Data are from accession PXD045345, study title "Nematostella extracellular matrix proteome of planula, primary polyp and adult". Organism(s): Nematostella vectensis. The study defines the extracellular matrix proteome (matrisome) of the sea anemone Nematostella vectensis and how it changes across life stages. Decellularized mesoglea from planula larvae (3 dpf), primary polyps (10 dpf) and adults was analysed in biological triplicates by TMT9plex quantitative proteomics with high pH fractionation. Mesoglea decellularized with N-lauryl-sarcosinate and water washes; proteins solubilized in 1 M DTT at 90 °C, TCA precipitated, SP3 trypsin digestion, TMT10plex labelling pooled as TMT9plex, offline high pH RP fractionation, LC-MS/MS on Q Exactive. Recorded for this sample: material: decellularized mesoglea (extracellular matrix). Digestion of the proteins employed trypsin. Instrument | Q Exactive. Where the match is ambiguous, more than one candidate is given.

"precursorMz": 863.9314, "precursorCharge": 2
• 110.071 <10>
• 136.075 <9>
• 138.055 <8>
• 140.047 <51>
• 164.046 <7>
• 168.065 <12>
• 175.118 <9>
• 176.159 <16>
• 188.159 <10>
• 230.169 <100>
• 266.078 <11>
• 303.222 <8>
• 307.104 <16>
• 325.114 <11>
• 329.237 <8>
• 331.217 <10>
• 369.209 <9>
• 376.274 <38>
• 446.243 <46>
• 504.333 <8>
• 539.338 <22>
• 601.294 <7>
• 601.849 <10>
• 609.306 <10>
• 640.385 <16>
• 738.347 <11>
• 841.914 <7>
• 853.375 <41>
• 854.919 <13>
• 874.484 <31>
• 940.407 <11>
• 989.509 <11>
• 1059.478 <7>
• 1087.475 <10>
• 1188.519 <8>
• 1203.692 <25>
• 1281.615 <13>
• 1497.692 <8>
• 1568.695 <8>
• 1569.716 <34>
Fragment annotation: immonium Y at 136.08, intact tag at 230.17, a1 at 303.22, b1 at 331.22, y1 at 376.27, b2 at 446.24, y2 at 539.34, b3 at 609.31, y3 at 640.39, b4 at 738.35, b5 at 853.38, prec-H2O^2 at 854.92, y5 at 874.48, b6 at 940.41, y6 at 989.51, a7 at 1059.48, b7 at 1087.48, b8 at 1188.52, y8 at 1281.62
Putative IDs:
- [TMT6plex]-TDYEDSFTYK[TMT6plex]: 99%
Elemental formula: C73[13C]8H117N13[15N]2O26 | Precursor mass error: -1.2 ppm | Backbone bonds with an ion: 9 of 9 | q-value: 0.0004 | Neutral mass: 1725.848 Da | Order not shown by the fragments: none